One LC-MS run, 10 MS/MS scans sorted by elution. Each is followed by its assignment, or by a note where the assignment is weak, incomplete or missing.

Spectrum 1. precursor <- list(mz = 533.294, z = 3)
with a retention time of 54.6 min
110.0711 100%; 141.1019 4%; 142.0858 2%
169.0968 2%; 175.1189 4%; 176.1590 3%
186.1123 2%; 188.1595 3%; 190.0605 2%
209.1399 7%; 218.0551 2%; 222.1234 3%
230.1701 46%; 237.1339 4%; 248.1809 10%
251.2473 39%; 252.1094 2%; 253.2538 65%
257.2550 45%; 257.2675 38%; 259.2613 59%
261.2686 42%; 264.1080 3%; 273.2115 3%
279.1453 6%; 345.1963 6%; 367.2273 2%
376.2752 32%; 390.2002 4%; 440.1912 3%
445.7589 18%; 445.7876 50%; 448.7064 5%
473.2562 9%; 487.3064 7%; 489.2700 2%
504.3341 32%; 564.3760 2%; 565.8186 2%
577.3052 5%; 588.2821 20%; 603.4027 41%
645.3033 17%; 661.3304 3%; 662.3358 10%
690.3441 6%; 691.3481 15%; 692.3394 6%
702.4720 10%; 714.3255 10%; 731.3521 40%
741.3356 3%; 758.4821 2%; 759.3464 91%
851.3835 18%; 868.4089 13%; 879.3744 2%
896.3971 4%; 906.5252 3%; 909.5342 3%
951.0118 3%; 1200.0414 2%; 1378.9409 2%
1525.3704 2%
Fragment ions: 110.0711 -> imm H, 230.1701 -> cleaved tag, 345.1963 -> b1, 376.2752 -> y1, 440.1912 -> b6-NH3^2+, 448.7064 -> b6^2+, 473.2562 -> b2, 487.3064 -> y2-NH3, 504.3341 -> y2, 588.2821 -> b3, 603.4027 -> y3, 645.3033 -> b4, 702.4720 -> y4, 731.3521 -> a5, 741.3356 -> b5-H2O, 759.3464 -> b5, 868.4089 -> a6, 879.3744 -> b6-NH3, 896.3971 -> b6
Proposed sequence: (tmt)-DQN(deam)GNHVVQK(tmt), 99%
Bond coverage: 9 of 9

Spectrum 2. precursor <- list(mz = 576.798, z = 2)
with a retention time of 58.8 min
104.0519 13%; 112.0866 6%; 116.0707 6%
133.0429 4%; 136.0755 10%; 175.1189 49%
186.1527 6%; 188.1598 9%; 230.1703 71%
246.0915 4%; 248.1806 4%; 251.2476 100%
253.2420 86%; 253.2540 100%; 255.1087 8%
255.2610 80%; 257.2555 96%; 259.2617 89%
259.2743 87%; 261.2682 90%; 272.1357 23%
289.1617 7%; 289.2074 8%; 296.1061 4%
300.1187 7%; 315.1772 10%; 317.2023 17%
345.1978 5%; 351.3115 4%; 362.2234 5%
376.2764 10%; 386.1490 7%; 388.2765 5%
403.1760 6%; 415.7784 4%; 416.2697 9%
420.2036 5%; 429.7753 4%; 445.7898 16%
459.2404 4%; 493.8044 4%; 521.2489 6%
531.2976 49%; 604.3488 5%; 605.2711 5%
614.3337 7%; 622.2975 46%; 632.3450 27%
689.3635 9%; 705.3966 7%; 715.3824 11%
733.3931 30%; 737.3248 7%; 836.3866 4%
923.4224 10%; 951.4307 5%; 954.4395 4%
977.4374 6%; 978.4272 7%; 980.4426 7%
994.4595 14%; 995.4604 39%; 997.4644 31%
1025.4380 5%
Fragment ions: 104.0519 -> imm M, 112.0866 -> imm R-NH3, 175.1189 -> y1, 230.1703 -> cleaved tag, 272.1357 -> y2-NH3, 289.1617 -> y2, 289.2074 -> a1, 317.2023 -> b1, 388.2765 -> a2, 403.1760 -> y3-NH3, 416.2697 -> b2, 420.2036 -> y3, 521.2489 -> y4, 531.2976 -> b3, 604.3488 -> a4, 605.2711 -> y5-NH3, 614.3337 -> b4-H2O, 622.2975 -> y5, 632.3450 -> b4, 705.3966 -> a5, 715.3824 -> b5-H2O, 733.3931 -> b5, 737.3248 -> y6, 836.3866 -> y7
Proposed sequence: (tmt)-SVDTTMNR, 99%
Bond coverage: 7 of 7

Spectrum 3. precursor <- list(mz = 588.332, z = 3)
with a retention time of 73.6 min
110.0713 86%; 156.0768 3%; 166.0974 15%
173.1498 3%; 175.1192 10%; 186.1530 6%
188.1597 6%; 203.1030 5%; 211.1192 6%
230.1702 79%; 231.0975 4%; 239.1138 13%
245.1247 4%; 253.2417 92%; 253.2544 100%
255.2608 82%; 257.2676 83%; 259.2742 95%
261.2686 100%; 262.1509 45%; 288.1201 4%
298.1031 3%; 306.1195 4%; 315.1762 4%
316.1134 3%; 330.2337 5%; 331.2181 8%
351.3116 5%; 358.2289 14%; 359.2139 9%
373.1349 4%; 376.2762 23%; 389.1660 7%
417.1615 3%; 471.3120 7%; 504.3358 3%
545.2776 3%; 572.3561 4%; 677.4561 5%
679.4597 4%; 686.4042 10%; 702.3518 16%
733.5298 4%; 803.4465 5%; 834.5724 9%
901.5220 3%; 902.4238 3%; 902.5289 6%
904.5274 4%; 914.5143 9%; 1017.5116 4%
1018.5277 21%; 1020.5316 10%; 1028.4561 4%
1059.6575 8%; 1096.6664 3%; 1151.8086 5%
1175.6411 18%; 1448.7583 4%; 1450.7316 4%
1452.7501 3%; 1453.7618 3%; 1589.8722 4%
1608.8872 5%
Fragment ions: 110.0713 -> imm H, 211.1192 -> a2, 230.1702 -> cleaved tag, 239.1138 -> b2, 376.2762 -> y1, 733.5298 -> y2, 834.5724 -> y3, 1096.6664 -> y5, 1608.8872 -> y10-NH3
Proposed sequence: HTEGEIFDTK(tmt)K(tmt), 30%; else another sequence or form, 70%

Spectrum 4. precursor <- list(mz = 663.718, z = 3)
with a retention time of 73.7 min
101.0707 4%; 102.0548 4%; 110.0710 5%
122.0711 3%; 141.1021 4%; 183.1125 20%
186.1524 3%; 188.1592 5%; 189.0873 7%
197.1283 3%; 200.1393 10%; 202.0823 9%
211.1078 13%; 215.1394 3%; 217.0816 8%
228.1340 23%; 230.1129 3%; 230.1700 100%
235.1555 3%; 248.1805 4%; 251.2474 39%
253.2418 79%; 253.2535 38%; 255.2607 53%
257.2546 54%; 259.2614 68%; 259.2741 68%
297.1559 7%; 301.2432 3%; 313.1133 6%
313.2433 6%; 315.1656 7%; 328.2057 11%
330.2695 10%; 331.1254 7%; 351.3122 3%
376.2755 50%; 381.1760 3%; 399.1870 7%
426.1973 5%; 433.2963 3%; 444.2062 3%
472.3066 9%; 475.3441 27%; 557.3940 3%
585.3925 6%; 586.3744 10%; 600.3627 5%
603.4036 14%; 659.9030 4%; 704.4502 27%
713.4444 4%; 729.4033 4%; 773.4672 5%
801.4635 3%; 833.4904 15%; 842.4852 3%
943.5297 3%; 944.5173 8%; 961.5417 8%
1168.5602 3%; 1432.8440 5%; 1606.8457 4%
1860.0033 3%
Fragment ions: 101.0707 -> imm Q, 102.0548 -> imm E, 200.1393 -> a2, 211.1078 -> b2-NH3, 228.1340 -> b2, 230.1700 -> cleaved tag, 297.1559 -> b3-H2O, 313.1133 -> int NSE-H2O, 315.1656 -> b3, 331.1254 -> int NSE, 376.2755 -> y1, 426.1973 -> b4-H2O, 444.2062 -> b4, 475.3441 -> y2, 585.3925 -> y3-H2O, 586.3744 -> y3-NH3, 600.3627 -> int NK(tmt)Q, 603.4036 -> y3, 659.9030 -> y7^2+, 704.4502 -> y4, 713.4444 -> int LNK(tmt)Q, 729.4033 -> int NK(tmt)QE, 773.4672 -> y9^2+, 833.4904 -> y5, 943.5297 -> y6-H2O, 944.5173 -> y6-NH3, 961.5417 -> y6, 1432.8440 -> y8
Proposed sequence: LNSELNK(tmt)QETQVK(tmt), 99%
Bond coverage: 11 of 12

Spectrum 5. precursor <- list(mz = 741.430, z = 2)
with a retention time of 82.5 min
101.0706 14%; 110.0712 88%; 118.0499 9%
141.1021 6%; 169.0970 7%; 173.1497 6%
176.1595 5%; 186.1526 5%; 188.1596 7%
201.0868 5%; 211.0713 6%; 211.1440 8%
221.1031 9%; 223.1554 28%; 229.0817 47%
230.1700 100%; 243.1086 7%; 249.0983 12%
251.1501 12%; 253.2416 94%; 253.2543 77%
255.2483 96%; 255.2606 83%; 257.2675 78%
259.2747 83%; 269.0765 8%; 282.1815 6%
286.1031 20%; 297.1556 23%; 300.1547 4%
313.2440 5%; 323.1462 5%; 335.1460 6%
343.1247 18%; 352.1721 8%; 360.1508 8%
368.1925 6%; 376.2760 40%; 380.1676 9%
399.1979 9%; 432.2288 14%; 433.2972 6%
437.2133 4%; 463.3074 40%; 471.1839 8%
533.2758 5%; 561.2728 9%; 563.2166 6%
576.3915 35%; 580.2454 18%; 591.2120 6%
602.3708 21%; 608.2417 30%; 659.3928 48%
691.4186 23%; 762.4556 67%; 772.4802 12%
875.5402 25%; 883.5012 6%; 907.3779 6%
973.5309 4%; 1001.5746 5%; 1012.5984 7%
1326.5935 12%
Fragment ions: 101.0706 -> imm Q, 211.1440 -> b2, 230.1700 -> cleaved tag, 282.1815 -> b3, 376.2760 -> y1, 602.3708 -> y3, 659.3928 -> y4, 772.4802 -> y5, 883.5012 -> y6-NH3, 1001.5746 -> y7
Proposed sequence: IPAQATQLGPEK(tmt), 90%
Bond coverage: 7 of 11

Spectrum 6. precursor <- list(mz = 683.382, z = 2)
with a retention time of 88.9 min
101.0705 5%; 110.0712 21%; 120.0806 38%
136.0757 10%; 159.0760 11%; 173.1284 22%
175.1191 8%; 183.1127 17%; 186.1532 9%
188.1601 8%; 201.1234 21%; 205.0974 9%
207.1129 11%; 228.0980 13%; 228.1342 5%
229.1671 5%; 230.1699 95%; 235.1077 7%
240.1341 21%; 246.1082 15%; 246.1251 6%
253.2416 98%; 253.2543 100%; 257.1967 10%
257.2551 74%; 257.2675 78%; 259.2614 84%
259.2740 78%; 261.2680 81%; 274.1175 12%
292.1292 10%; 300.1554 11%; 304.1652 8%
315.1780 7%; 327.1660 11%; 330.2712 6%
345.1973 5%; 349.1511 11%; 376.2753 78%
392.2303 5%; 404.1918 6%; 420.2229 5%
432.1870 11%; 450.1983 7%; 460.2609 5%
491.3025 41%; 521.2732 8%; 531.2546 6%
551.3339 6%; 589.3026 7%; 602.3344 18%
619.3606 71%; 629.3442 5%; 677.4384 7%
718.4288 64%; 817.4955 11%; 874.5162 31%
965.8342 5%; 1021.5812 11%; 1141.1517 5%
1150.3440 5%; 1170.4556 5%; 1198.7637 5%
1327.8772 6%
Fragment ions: 101.0705 -> imm Q, 120.0806 -> imm F, 173.1284 -> a2, 183.1127 -> b2-H2O, 201.1234 -> b2, 228.0980 -> int TGS-H2O, 230.1699 -> cleaved tag, 240.1341 -> b3-H2O, 246.1082 -> int TGS, 274.1175 -> int GSF-H2O, 292.1292 -> int GSF, 304.1652 -> int FGV, 327.1660 -> b4-H2O, 349.1511 -> int GSFG, 376.2753 -> y1, 491.3025 -> y2, 531.2546 -> b6-H2O, 602.3344 -> y3-NH3, 619.3606 -> y3, 718.4288 -> y4, 817.4955 -> y5, 874.5162 -> y6, 1021.5812 -> y7
Proposed sequence: VTGSFGVVQDK(tmt), 99%
Bond coverage: 8 of 10

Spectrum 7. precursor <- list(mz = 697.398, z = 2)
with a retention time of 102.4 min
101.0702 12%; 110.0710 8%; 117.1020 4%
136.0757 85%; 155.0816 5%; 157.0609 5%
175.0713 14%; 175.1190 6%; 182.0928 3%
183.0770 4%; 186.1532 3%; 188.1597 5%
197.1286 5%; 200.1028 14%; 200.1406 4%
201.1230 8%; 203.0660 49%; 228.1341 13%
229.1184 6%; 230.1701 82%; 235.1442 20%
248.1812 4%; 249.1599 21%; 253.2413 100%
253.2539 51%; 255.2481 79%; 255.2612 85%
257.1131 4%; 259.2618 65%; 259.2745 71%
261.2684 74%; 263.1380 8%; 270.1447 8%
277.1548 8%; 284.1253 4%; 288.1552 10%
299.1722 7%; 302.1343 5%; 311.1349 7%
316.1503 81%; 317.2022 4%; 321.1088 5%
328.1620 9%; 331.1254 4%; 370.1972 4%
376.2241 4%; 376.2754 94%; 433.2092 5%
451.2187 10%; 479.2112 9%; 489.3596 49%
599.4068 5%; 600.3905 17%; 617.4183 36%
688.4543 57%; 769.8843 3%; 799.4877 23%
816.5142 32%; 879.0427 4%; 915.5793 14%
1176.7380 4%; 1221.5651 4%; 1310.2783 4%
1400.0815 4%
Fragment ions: 101.0702 -> imm Q, 136.0757 -> imm Y, 175.0713 -> a2, 203.0660 -> b2, 230.1701 -> cleaved tag, 288.1552 -> a3, 299.1722 -> int VQA, 316.1503 -> b3, 328.1620 -> int QAQ, 376.2241 -> int LYV, 376.2754 -> y1, 451.2187 -> a4, 479.2112 -> b4, 489.3596 -> y2, 599.4068 -> y3-H2O, 600.3905 -> y3-NH3, 617.4183 -> y3, 688.4543 -> y4, 799.4877 -> y5-NH3, 816.5142 -> y5, 915.5793 -> y6
Proposed sequence: SDLYVQAQIK(tmt), 99%
Bond coverage: 8 of 9

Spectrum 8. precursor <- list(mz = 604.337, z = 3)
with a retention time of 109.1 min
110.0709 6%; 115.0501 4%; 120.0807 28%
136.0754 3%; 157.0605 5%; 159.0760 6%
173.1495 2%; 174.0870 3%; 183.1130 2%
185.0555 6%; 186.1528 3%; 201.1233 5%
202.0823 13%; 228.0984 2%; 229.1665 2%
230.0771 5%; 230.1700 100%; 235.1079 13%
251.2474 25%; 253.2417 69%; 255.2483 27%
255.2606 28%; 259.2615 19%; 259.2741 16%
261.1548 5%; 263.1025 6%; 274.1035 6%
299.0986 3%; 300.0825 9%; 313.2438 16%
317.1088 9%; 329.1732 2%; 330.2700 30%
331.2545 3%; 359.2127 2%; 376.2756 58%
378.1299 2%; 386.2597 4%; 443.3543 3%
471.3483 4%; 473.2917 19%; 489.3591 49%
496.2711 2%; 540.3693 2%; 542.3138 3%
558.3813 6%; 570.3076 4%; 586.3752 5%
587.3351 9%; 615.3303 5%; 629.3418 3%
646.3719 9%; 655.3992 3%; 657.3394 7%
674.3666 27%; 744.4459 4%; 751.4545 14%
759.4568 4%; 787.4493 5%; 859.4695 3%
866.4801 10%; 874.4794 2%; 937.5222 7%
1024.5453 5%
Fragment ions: 120.0807 -> imm F, 174.0870 -> a2, 185.0555 -> b2-NH3, 202.0823 -> b2, 230.1700 -> cleaved tag, 274.1035 -> int SAD, 299.0986 -> b3-H2O, 300.0825 -> b3-NH3, 317.1088 -> b3, 329.1732 -> b4-NH3^2+, 376.2756 -> y1, 378.1299 -> int DFD, 471.3483 -> y2-H2O, 489.3591 -> y2, 540.3693 -> int K(tmt)LS-H2O, 558.3813 -> int K(tmt)LS, 586.3752 -> y3-H2O, 587.3351 -> int NDK(tmt), 646.3719 -> a4, 657.3394 -> b4-NH3, 674.3666 -> b4, 751.4545 -> y4, 759.4568 -> a5, 787.4493 -> b5, 866.4801 -> y5, 874.4794 -> b6, 937.5222 -> y6, 1024.5453 -> y7
Proposed sequence: SNDK(tmt)LSADFDIK(tmt), 99%
Bond coverage: 9 of 11

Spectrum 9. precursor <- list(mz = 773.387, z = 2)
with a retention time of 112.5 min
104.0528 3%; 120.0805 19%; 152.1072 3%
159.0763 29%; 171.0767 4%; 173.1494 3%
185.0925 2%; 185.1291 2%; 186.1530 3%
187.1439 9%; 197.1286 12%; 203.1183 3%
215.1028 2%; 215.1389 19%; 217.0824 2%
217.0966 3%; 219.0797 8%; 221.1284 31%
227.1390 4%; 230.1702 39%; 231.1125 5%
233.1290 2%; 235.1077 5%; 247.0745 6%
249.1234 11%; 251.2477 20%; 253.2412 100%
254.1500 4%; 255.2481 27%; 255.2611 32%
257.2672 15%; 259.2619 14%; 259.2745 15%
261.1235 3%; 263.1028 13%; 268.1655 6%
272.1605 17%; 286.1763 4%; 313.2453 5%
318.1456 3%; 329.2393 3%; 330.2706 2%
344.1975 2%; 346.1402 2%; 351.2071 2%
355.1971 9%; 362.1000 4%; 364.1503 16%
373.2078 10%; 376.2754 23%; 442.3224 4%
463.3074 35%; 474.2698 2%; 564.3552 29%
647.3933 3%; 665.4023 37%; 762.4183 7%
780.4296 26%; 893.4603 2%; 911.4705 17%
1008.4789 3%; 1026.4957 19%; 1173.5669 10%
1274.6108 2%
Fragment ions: 104.0528 -> imm M, 120.0805 -> imm F, 159.0763 -> b2, 230.1702 -> cleaved tag, 254.1500 -> b3-H2O, 268.1655 -> int ALT-H2O, 272.1605 -> b3, 286.1763 -> int ALT, 346.1402 -> int TFD-H2O, 355.1971 -> b4-H2O, 362.1000 -> int DMD, 364.1503 -> int TFD, 373.2078 -> b4, 376.2754 -> y1, 463.3074 -> y2, 564.3552 -> y3, 647.3933 -> y4-H2O, 665.4023 -> y4, 762.4183 -> y5-H2O, 780.4296 -> y5, 893.4603 -> y6-H2O, 911.4705 -> y6, 1008.4789 -> y7-H2O, 1026.4957 -> y7, 1173.5669 -> y8, 1274.6108 -> y9
Proposed sequence: SALTFDMDTTSK(tmt), 99%
Bond coverage: 10 of 11

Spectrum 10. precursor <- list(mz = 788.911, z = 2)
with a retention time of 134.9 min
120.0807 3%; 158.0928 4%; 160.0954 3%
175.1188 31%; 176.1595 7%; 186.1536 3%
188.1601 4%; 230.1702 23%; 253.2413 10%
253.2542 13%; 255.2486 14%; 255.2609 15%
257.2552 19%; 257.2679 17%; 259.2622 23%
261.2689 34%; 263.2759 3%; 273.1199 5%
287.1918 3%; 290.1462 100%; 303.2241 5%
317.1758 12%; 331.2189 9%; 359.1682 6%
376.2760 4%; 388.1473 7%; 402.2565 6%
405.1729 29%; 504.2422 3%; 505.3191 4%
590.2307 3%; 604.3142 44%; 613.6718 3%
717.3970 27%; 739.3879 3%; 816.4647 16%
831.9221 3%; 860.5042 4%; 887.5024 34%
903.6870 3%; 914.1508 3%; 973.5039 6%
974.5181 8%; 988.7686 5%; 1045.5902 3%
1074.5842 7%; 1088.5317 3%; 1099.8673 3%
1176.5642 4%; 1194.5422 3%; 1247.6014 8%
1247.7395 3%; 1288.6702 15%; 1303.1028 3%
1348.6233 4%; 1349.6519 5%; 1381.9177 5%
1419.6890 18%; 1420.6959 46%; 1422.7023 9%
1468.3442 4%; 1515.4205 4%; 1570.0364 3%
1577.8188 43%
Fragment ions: 158.0928 -> y1-NH3, 175.1188 -> y1, 230.1702 -> cleaved tag, 273.1199 -> y2-NH3, 290.1462 -> y2, 303.2241 -> a1, 331.2189 -> b1, 388.1473 -> y3-NH3, 402.2565 -> b2, 405.1729 -> y3, 504.2422 -> y4, 604.3142 -> b4, 717.3970 -> b5, 816.4647 -> b6, 887.5024 -> b7, 973.5039 -> y8, 1088.5317 -> y9
Proposed sequence: (tmt)-TASDIVAWVN(deam)DR, 99%
Bond coverage: 11 of 11

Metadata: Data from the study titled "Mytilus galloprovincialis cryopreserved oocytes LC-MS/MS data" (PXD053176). Species of origin: Mytilus galloprovincialis. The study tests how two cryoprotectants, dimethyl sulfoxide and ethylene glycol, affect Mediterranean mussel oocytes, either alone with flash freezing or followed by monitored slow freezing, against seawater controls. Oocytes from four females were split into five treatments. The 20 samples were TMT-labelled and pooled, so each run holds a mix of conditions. Experimental condition: material: oocytes; multiplexed conditions: seawater control, DMSO 1.5 M, ethylene glycol 1.5 M, each cryoprotectant with flash freezing or monitored slow freezing; fraction: 3. The sample was digested using trypsin. Recorded on LTQ Orbitrap Elite.